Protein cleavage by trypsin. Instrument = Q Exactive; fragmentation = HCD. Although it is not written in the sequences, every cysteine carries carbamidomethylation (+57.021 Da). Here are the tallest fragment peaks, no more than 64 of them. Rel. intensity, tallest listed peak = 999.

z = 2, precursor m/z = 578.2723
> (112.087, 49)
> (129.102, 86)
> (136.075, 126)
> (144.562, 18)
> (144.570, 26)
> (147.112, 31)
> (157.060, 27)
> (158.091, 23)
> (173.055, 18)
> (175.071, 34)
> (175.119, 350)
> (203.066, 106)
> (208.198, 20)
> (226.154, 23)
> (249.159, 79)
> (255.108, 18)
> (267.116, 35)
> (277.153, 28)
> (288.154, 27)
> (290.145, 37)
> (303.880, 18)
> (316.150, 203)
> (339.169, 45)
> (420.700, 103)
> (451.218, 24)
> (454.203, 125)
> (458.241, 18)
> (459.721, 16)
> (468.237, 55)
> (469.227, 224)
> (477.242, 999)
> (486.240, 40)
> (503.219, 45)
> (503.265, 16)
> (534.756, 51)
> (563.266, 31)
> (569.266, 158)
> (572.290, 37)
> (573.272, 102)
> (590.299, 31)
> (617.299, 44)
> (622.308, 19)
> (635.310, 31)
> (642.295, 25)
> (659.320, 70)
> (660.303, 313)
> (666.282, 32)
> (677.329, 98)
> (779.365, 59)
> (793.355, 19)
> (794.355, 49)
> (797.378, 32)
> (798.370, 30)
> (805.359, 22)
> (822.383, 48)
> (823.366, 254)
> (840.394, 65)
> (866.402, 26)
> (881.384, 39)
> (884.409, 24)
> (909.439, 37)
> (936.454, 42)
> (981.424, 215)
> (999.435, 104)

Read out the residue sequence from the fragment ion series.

Taking the precursor at m/z 578.2723 with its charge of 2+, we get a neutral mass of 1154.530 Da.

y series | from C-terminus | start H2O + H+ (19.018):
y1 175.119: +156.101 = R
y2 290.145: +115.026 = D
y4 503.265: +213.120 = a gap that could be G + R, or N + V
y5 590.299: +87.034 = S
y6 677.329: +87.030 = S
y7 840.394: +163.065 = Y
Subtracting the last y ion from MH+: 315.14 = an open gap

b ladder, read from the N-terminal end, beginning with a proton (1.007):
b2 203.066: +202.059 = a gap that could be A + M, or D + S
b3 316.150: +113.084 = L/I
b? 866.402: +550.252 = an open gap
b? 981.424: +115.022 = D
What is left from the last b ion to MH+ less water: 156.10 = R

So far the sequence reads <gap 202.059>LYSS<gap 213.120>DR, with masses in place of the unread parts. I and L are not distinguished.

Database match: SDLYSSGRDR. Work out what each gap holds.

SD accounts for the 202.059 gap (calc. 202.059).
GR accounts for the 213.120 gap (calc. 213.123).
Its calculated mass is 1154.532 Da, and the precursor gives 1154.530.

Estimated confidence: near certain, 99%
Fragment annotation:
imm. R-NH3 112.087
imm. Y 136.075
y1-NH3+ 158.091
a2+ 175.071
y1+ 175.119
b2+ 203.066
internal-LY-CO 249.159
internal-LY 277.153
a3+ 288.154
y2+ 290.145
b3+ 316.150
y6++ 339.169
y7++ 420.700
internal-LYSS 451.218
y8-H2O++ 468.237
y8++ 477.242
y4-NH3+ 486.240
y4+ 503.265
y9++ 534.756
parent-H2O++ 569.266
y5-H2O+ 572.290
y5-NH3+ 573.272
y5+ 590.299
y6-H2O+ 659.320
y6-NH3+ 660.303
y6+ 677.329
y7-H2O+ 822.383
y7-NH3+ 823.366
y7+ 840.394
b8+ 866.402
y8-NH3+ 936.454
b9+ 981.424